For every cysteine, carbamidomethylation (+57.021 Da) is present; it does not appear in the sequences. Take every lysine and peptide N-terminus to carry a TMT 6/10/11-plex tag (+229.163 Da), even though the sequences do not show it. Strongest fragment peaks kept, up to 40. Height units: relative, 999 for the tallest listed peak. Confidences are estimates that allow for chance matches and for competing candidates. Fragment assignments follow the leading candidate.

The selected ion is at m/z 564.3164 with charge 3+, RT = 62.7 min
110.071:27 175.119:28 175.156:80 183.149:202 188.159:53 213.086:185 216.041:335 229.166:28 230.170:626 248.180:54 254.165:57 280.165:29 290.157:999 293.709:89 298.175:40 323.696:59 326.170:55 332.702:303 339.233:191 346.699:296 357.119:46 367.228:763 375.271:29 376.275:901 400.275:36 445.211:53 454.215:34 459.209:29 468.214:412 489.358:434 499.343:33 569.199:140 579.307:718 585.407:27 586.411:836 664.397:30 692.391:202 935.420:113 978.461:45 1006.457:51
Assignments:
ion	m/z
y1 +K	376.28
y2 +I	489.36
y3 +P	586.41
y3²⁺	293.71
b1 +H	367.23
b3 +PD	579.31
b3²⁺	290.16
b4 +I	692.39
b4²⁺	346.70
b5 +Y[+79.9663]	935.42
b5²⁺	468.21
b6 +A	1006.46
b5-H2O²⁺	459.21
a1	339.23
a4	664.40
a6	978.46
internal-PD	213.09
internal-PDI	326.17
internal-IY[+79.9663]	357.12
internal-PDIY[+79.9663]	569.20
imm. H	110.07
imm. Y(ph)	216.04
tag ion	230.17
Interpretation: HPDIY[+79.9663]AVPIK
Conf.: 99%
Other possibilities: n/a
PTMs: phosphorylation on Y5
Chemical formula: C71[13C]8H126N15[15N]2O21P
Calculated monoisotopic mass: 1689.9261 Da
Share of listed intensity explained: 87%
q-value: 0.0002
Protein match: Tight junction protein 2 (TJP2, Q9UDY2)
Organism: Homo sapiens
Observed mass: 1689.927 Da
Order not shown by the fragments: P2-D3

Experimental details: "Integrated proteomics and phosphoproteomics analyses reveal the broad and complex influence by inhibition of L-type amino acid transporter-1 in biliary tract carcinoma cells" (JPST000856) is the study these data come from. Material from Homo sapiens was analysed. Sample details: strain: KKU-213; material: biliary tract cancer cells; extract: IMAC phosphopeptide enrichment. Proteolysis was carried out with trypsin. Tandem mass spectra were obtained on Q Exactive.